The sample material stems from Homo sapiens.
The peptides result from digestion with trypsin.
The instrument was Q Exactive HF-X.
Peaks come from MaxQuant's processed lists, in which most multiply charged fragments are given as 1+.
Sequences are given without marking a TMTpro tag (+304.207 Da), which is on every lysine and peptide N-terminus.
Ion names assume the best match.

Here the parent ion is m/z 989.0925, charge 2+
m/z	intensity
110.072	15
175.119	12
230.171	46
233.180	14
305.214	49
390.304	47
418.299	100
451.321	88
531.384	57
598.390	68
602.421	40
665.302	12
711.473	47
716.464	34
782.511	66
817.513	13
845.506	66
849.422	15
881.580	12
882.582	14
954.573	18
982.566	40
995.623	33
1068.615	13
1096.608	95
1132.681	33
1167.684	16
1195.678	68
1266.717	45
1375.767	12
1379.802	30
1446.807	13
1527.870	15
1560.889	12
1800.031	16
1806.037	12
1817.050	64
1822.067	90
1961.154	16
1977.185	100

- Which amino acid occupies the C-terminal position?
  Residue: lysine (K).

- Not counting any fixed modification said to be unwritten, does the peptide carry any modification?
  No, nothing to report.

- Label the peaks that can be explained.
  110.072 [imm(H)]; 305.214 [intact tag]; 390.304 [a1]; 418.299 [b1]; 451.321 [y1]; 531.384 [b2]; 598.390 [y2]; 602.421 [b3]; 711.473 [y3]; 716.464 [b4]; 782.511 [y4]; 817.513 [a5]; 845.506 [b5]; 881.580 [y5]; 954.573 [a6]; 982.566 [b6]; 995.623 [y6]; 1068.615 [a7]; 1096.608 [b7]; 1132.681 [y7]; 1167.684 [a8]; 1195.678 [b8]; 1266.717 [b9]; 1375.767 [y9]; 1379.802 [b10]; 1446.807 [y10]; 1977.185 [parent]

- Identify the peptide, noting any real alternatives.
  {"ILANEHNVALFK": "almost certain"}

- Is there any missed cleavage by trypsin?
  Missed cleavages: none.

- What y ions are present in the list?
  y1, y2, y3, y4, y5, y6, y7, y9 and y10.

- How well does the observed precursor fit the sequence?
  The calculated m/z equals 989.0925; accordingly, the error equals 0.0 ppm.